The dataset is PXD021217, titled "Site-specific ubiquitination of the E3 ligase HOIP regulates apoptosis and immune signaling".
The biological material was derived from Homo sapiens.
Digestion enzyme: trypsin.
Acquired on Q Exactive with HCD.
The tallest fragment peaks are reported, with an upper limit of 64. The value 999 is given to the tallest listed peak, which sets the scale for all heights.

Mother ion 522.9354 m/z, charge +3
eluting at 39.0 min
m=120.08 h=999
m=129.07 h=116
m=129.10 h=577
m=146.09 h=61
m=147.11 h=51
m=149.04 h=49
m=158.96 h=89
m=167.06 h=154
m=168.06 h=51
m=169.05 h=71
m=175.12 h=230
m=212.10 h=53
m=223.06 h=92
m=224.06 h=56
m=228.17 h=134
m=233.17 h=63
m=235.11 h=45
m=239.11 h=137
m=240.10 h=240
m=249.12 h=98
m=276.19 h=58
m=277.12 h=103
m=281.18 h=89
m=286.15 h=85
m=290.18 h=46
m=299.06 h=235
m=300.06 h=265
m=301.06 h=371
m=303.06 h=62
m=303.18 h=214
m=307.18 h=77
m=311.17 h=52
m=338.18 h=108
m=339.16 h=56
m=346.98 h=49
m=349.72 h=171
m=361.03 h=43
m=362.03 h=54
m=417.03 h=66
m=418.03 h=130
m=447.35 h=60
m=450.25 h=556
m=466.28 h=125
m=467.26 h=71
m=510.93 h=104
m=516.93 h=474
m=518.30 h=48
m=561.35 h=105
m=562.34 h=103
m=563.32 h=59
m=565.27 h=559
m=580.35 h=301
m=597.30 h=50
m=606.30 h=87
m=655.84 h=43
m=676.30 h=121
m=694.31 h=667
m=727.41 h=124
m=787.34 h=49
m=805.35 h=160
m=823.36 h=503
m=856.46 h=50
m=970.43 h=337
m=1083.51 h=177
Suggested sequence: QQVKIFEEDFQR
Probability correct: 99%
Precursor error: +0.4 ppm | Backbone bonds with an ion: 10 of 11 | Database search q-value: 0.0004 | Protein match: TNFAIP3-interacting protein 1 (TNIP1, Q15025) | Residues the ladder does not order: none
Annotation: 120.08 -> Imm-F, 694.31 -> y5, 565.27 -> y4, 450.25 -> y3, 823.36 -> y6, 516.93 -> precursor-H2O^3, 970.43 -> y7, 580.35 -> b5-NH3, 240.10 -> b2-NH3, 175.12 -> y1, 303.18 -> y2, 1083.51 -> y8, 805.35 -> y6-H2O, 239.11 -> b2-H2O, 228.17 -> VK internal, 466.28 -> b4-H2O, 727.41 -> b6-NH3, 676.30 -> y5-H2O, 338.18 -> b3-H2O, 277.12 -> FE internal, 249.12 -> FE-CO internal, 606.30 -> y9^2, 286.15 -> y2-NH3, 467.26 -> b4-NH3, 339.16 -> b3-NH3, 597.30 -> y9-H2O^2, 856.46 -> b7-NH3, 518.30 -> KIFE internal, 290.18 -> b5-H2O^2, 655.84 -> y10^2